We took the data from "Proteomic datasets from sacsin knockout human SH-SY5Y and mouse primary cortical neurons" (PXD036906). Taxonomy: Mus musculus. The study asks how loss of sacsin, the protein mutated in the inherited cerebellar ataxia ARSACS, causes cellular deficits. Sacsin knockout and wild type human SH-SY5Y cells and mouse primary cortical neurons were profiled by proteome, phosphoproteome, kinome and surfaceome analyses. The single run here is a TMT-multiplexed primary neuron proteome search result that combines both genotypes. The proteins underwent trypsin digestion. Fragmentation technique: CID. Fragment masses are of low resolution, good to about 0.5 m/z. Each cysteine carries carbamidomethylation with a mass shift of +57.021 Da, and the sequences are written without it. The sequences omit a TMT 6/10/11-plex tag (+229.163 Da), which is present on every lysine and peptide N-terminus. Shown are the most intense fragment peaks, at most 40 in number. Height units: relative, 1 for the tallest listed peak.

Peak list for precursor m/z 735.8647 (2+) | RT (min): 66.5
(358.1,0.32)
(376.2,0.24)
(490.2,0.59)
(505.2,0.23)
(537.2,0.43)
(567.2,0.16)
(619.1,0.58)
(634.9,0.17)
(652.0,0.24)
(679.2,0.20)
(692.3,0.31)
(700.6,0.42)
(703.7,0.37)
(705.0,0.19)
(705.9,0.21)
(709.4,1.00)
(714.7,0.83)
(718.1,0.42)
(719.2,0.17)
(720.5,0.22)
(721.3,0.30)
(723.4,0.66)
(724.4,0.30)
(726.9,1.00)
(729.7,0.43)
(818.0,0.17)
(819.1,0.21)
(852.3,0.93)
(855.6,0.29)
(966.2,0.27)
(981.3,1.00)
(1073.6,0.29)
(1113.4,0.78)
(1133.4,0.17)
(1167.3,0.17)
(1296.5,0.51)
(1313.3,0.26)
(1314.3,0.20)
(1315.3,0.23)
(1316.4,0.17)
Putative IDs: {"QFFAEEWER": "99%"}
Theoretical neutral mass: 1469.7142 Da | Precursor error: +0.4 ppm | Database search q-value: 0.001 | Taxon: Mus musculus
Identified fragments: 490.2 (y3), 619.1 (y4), 819.1 (y6), 966.2 (y7), 1113.4 (y8), 358.1 (b1), 505.2 (b2), 652.0 (b3), 723.4 (b4), 852.3 (b5), 981.3 (b6), 1167.3 (b7), 1296.5 (b8), 726.9 (precursor-H2O²⁺), 724.4 (b4+i)